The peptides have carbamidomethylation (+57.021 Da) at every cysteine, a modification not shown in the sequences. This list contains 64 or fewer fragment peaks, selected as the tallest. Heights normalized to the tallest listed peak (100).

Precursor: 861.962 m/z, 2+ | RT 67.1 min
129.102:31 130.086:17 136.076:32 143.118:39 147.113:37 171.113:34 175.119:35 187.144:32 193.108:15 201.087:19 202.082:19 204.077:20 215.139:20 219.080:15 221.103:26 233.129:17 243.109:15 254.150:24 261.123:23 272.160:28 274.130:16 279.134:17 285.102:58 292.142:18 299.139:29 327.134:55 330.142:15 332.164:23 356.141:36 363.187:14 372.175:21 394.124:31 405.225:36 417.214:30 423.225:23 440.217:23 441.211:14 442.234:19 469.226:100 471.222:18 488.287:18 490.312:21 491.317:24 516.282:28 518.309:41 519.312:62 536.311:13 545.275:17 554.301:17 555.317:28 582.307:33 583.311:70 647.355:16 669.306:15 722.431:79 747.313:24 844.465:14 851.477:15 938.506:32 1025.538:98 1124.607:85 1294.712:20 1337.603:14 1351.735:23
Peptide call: IGNSGGIVSSEPLSHLR [secure, 99%]
PTMs: none | Intensity explained: 25% | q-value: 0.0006 | Specificity: one end was not made by the enzyme
Annotation:
ion	m/z
y9	1025.538
y10	1124.607
y6	722.431
a2	143.118
y1	175.119
b2	171.113
y8	938.506
y13	1351.735
y12	1294.712
int SGG	202.082
y7	851.477

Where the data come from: Species: Staphylococcus aureus. Recorded for this sample: strain: SA191REV (sequence type 239); material: cells; medium: LB. The peptides result from digestion with trypsin. Mass spectrometer used: Q Exactive HF.